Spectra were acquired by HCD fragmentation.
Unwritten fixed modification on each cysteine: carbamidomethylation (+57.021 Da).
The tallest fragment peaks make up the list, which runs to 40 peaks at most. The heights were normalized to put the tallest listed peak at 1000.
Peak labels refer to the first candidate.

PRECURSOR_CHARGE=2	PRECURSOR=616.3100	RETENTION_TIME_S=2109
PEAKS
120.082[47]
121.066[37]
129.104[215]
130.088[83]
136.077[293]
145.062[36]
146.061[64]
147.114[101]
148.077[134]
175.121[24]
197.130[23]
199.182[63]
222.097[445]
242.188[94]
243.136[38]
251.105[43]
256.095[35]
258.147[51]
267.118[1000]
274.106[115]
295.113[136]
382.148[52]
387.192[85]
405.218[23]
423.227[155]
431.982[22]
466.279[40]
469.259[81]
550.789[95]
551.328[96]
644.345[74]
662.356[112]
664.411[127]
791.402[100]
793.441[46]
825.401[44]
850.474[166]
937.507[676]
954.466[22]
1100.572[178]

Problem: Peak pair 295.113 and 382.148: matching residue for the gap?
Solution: The observed gap, 87.035, agrees with the residue mass of serine (S), 87.032.

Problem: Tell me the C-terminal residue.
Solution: Lysine, symbol K.

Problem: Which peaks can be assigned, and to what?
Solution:
a2: 267.118
y8: 937.507
imm. Y: 136.077
y1-H2O: 129.104
y9: 1100.572
y7: 850.474
y3: 423.227
b2: 295.113
y5: 664.411
internal-SGE: 274.106
y1: 147.114
y4: 551.328
y9++: 550.789
internal-LK: 242.188
internal-SGEL: 387.192
y1-NH3: 130.088
y8++: 469.259
b3: 382.148
y2-H2O: 258.147
imm. F: 120.082
internal-YS: 251.105
internal-EL: 243.136
internal-SG: 145.062
internal-SGE-H2O: 256.095
y3-H2O: 405.218

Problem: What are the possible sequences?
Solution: MYSGELKFEK, confident, 99%

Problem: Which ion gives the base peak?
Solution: The peak at m/z 267.118 belongs to a2, i.e. the first 2 residues (MY), charge 1+, minus CO.

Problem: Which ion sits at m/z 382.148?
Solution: m/z 382.148 is labelled b3, which refers to the first 3 residues (MYS), charge 1+.

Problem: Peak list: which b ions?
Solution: b2 and b3.

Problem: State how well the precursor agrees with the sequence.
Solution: Taking 616.3050 as the calculated m/z, the error equals +8.1 ppm.